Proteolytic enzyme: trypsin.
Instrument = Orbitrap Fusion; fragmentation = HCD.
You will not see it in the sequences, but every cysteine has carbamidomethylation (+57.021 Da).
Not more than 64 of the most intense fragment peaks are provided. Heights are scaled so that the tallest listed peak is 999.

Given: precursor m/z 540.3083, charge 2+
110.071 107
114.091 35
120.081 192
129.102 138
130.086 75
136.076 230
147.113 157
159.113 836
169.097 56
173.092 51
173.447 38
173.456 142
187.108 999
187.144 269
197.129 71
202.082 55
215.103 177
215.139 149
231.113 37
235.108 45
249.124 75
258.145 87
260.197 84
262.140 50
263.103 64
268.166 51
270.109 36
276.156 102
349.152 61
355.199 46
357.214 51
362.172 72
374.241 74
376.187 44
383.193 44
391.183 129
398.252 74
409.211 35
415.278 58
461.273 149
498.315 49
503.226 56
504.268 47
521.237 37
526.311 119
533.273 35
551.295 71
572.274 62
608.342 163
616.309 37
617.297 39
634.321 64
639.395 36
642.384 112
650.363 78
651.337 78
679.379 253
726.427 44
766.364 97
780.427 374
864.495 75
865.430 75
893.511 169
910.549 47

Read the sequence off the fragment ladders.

The precursor m/z of 540.3083 at charge 2+ translates to a neutral mass of 1078.602 Da.

Here is the y series, read from the C-terminus and starting from water plus a proton (19.018):
y1 147.113: +128.095 = K
y2 260.197: +113.084 = L/I
y3 374.241: +114.044 = N
y4 461.273: +87.032 = S
y5 608.342: +147.069 = F
y6 679.379: +71.037 = A
y7 780.427: +101.048 = T
y8 893.511: +113.084 = L/I
Remainder from the last y ion to MH+: 186.10 = maybe W, or S + V; order not shown

Sequence with mass gaps: [186.10]LTAFSNLK. Each L may be isoleucine.

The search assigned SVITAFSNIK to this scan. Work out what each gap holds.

SV weighs 186.100, for the gap of 186.10.
Its calculated mass is 1078.602 Da, and the precursor gives 1078.602.

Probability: 99%
Interpreted peaks: {"y1": 147.113, "y2": 260.197, "y3": 374.241, "y4": 461.273, "y5": 608.342, "y6": 679.379, "y7": 780.427, "y8": 893.511, "b2": 187.108, "y1-18": 129.102, "y1-17": 130.086, "y3-17": 357.214, "b2-18": 169.097, "a2": 159.113, "internal TA": 173.092, "internal IT-28": 187.144, "internal IT-18": 197.129, "internal SN": 202.082, "internal IT": 215.139, "internal FS": 235.108, "internal FSN": 349.152, "immonium F": 120.081}